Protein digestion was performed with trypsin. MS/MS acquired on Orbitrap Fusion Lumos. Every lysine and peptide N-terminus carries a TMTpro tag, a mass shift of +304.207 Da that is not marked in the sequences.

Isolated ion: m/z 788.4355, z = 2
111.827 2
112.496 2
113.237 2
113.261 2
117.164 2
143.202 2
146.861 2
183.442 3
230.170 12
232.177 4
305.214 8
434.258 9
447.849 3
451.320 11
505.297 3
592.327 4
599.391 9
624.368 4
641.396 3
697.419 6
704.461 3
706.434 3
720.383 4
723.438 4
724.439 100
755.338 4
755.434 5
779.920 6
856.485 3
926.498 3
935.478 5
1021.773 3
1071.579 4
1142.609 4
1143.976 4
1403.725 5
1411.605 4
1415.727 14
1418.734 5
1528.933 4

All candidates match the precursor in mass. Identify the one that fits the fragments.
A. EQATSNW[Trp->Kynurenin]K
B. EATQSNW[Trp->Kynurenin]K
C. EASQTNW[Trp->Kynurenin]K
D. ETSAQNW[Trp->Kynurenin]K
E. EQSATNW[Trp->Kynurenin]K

C, peptide EASQTNW[Trp->Kynurenin]K. The counts of b and y ions that match are 6 for A, 8 for B, 11 for C, 6 for D and 8 for E.

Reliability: very likely
Matched peaks: [(305.214, "intact tag"), (434.258, "b1+"), (451.320, "y1+"), (505.297, "b2+"), (592.327, "b3+"), (624.368, "y2-NH3+"), (641.396, "y2+"), (720.383, "b4+"), (755.434, "y3+"), (779.920, "prec-NH3++"), (856.485, "y4+"), (935.478, "b6+"), (1071.579, "y6+"), (1142.609, "y7+")]